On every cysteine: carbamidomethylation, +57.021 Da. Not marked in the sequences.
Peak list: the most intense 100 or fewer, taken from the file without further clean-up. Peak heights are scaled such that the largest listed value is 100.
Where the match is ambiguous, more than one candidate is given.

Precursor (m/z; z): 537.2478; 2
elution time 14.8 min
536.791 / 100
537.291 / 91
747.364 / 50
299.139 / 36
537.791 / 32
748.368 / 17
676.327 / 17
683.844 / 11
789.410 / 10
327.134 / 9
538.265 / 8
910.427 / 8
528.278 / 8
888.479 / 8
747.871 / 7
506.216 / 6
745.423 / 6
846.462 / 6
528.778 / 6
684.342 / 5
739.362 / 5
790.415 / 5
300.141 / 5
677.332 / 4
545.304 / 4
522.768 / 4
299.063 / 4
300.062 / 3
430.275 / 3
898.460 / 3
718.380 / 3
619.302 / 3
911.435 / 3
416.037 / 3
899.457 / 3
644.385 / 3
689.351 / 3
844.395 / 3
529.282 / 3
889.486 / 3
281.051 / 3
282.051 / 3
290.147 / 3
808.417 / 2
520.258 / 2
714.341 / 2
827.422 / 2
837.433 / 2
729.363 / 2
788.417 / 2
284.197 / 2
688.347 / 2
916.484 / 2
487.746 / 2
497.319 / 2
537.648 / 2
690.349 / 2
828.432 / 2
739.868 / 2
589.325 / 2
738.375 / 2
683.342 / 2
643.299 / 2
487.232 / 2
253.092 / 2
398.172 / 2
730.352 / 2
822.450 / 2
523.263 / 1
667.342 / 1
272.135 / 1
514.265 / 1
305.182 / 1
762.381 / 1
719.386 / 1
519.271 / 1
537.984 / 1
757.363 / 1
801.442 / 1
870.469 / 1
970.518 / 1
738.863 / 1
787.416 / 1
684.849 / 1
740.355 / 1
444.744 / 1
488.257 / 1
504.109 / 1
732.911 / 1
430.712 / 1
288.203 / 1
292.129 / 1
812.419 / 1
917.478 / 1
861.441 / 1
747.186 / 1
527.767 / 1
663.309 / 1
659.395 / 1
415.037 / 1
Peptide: YYAGLSEDR (prob. 99%)
Molecular formula: C47H68N12O17 | Explained intensity: 27% | Bonds covered: 6 of 8 | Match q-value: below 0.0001 | Precursor neutral mass: 1072.481 Da | Order not fixed by the main ion series: S6-E7, D8-R9
Marked peaks: 272.14 y2-H2O+, 290.15 y2+, 292.13 int YAG, 299.14 a2+, 300.14 a2+ isotope, 327.13 b2+, 398.17 b3+, 506.22 y4+, 619.30 y5+, 676.33 y6+, 677.33 y6+ isotope, 747.36 y7+, 748.37 y7+ isotope, 910.43 y8+, 911.44 y8+ isotope
Apparently also in the isolation window: RDIEEALAR, 2+, precursor 536.79. Ions: 430.28 y4+, 514.27 b4+, 714.34 b6+, 801.44 y7+, 827.42 b7+, 898.46 b8+

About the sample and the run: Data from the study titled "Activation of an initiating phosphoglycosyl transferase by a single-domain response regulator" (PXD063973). Source species: Myxococcus xanthus DK 1622. The proteins were cleaved with trypsin. Mass spectrometer: Orbitrap Exploris 480. Fragmentation method: HCD.